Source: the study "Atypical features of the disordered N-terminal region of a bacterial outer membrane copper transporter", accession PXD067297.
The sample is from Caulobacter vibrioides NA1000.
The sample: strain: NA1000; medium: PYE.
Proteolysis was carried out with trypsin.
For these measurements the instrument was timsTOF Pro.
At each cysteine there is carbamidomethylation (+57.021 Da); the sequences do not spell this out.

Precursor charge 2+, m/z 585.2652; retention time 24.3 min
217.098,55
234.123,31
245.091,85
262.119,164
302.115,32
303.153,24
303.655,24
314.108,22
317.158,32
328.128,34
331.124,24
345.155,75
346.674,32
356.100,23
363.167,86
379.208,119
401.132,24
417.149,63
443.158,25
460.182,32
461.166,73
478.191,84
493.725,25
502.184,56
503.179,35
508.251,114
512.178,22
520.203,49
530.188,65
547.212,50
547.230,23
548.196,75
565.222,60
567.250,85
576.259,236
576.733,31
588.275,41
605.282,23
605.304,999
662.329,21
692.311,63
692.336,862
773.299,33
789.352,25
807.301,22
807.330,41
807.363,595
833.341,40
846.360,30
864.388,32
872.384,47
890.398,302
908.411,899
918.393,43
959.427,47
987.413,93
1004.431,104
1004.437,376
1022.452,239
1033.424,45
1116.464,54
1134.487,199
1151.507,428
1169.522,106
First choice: FNTDSPEFGR (near certain, 99%)
Precursor error: +0.8 ppm; Explained intensity: 74%; Cleavages seen: 7 of 9; Source protein: Vitamin B12 receptor (CCNA_01826, A0A0H3C7I0); Organism: Caulobacter vibrioides; Cleavage: one end was not made by the enzyme
Assigned peaks: {"a(2)": 234.123, "b(2)-NH3": 245.091, "b(2)": 262.119, "y(5)^2+": 303.153, "int. NTD": 331.124, "b(3)-H2O": 345.155, "y(6)^2+": 346.674, "b(3)": 363.167, "y(3)": 379.208, "b(4)-H2O": 460.182, "b(4)-NH3": 461.166, "b(4)": 478.191, "y(4)": 508.251, "b(5)-H2O": 547.212, "b(5)-NH3": 548.196, "b(5)": 565.222, "p-H2O^2+": 576.259, "y(5)-NH3": 588.275, "y(5)": 605.304, "y(6)": 692.336, "y(7)-H2O": 789.352, "y(7)": 807.363, "y(8)-H2O": 890.398, "y(8)": 908.411, "y(9)-H2O": 1004.437, "y(9)": 1022.452, "p": 1169.522}